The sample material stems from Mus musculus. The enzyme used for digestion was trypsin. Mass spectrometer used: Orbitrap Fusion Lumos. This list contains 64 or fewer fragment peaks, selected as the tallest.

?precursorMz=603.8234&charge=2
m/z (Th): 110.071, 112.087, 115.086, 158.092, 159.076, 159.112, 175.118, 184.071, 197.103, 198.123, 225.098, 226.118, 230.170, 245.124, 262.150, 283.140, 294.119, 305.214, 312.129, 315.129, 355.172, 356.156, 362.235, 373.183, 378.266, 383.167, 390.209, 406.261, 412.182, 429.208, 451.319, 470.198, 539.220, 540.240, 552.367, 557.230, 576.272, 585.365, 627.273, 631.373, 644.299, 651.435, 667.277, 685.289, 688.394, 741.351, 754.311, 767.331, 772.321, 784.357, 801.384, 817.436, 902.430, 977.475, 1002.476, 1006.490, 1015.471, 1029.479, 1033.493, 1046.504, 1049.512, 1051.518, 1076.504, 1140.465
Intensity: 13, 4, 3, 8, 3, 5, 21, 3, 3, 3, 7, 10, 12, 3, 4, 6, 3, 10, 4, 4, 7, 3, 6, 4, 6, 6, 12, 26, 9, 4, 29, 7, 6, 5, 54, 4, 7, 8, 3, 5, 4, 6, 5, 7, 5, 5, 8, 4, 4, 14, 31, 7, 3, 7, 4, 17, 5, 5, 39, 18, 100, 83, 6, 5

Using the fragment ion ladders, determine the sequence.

The precursor at m/z 603.8234, charge 2+, has a neutral mass of 1205.632 Da.

The y series goes from the C-terminus, and its starting value is water plus a proton (19.018):
y1 175.118: +156.100 = R
y2 262.150: +87.032 = S
y3 390.209: +128.059 = Q
y? 576.272: +186.063 = tentatively W, or A + D, or E + G, order unknown
y? 801.384: +225.112 = tentatively P + Q, order unknown
Delta (MH+ - last y): 405.26 = T with the terminal +304.21

We read the b series from the N-terminus, starting from a proton (1.007):
b1 406.261: +405.254 = T with the terminal +304.21
b3 631.373: +225.112 = tentatively P + Q, order unknown
b4 688.394: +57.021 = G
b5 817.436: +129.042 = E
Gap between the last b ion and the whole peptide (MH+, less water): 371.19 = a stretch of undetermined residues

From these steps alone: (+304.21)-T[225.112 Da]GEQSR.

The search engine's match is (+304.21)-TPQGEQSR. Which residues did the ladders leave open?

PQ weighs 225.111, for the gap of 225.112.
Calculated mass 1205.633 Da; observed 1205.632 Da.

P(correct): 99%
Ion assignments: y1 = 175.118, y2 = 262.150, y3 = 390.209, y5 = 576.272, y7 = 801.384, b1 = 406.261, b3 = 631.373, b4 = 688.394, b5 = 817.436, y1-NH3 = 158.092, y2-NH3 = 245.124, y3-NH3 = 373.183, y7-NH3 = 784.357, a1 = 378.266, PQG internal = 283.140, QGE internal = 315.129, PQGE internal = 412.182, PQGEQ internal = 540.240, PQGEQS internal = 627.273, Imm-R-NH3 = 112.087, cleaved tag = 305.214